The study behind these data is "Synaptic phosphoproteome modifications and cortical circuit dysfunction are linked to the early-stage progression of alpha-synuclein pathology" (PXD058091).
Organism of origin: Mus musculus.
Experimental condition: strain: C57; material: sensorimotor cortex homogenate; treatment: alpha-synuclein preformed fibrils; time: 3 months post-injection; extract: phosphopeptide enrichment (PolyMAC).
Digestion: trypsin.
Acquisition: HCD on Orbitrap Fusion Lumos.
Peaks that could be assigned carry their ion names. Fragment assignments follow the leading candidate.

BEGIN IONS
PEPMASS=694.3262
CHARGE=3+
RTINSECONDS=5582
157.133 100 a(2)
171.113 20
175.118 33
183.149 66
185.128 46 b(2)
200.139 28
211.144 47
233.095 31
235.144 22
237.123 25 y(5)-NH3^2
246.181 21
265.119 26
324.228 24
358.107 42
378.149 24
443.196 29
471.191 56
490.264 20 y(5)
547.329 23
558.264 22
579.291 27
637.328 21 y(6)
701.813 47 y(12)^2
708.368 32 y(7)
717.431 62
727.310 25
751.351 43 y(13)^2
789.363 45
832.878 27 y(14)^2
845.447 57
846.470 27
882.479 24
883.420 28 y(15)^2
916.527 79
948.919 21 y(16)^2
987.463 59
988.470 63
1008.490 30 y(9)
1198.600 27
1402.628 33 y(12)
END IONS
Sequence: AIMTYVSC(cam)FYHAFSGAQK
Match probability: 99%
Elemental formula: C95H137N23O26S2 | Error: +1.0 ppm | Matched intensity: 32% | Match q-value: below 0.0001 | Measured neutral mass: 2079.957 Da